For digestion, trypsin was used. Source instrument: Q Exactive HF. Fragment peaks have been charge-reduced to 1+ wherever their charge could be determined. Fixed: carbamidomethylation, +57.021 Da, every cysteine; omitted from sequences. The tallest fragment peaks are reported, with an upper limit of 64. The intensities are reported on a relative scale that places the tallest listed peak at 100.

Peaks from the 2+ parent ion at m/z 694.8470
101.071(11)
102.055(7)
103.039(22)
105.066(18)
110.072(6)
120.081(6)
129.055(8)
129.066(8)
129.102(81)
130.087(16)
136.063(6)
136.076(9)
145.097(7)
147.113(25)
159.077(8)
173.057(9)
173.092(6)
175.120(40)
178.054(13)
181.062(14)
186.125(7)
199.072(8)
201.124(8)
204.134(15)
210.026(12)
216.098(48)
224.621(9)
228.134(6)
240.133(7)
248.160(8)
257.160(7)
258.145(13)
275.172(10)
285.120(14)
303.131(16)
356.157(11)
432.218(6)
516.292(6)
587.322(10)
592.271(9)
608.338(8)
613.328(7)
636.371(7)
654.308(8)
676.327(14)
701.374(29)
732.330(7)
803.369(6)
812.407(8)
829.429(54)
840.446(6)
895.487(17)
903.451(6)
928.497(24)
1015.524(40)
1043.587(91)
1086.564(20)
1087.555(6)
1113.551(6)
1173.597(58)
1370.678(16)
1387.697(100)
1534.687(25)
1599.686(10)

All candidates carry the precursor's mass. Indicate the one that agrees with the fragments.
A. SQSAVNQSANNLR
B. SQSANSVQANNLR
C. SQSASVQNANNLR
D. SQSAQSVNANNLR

C, SQSASVQNANNLR. The counts of b and y ions that match are 8 for A, 8 for B, 11 for C and 9 for D.

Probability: 0.99
Annotated peaks: 175.12: y1, 516.29: y4, 587.32: y5, 701.37: y6, 829.43: y7, 928.50: y8, 1015.52: y9, 1086.56: y10, 1173.60: y11, 216.10: b2, 303.13: b3, 812.41: y7-NH3, 199.07: b2-NH3, 285.12: b3-H2O, 356.16: b4-H2O, 240.13: int. ASV-H2O, 258.15: int. ASV, 101.07: imm Q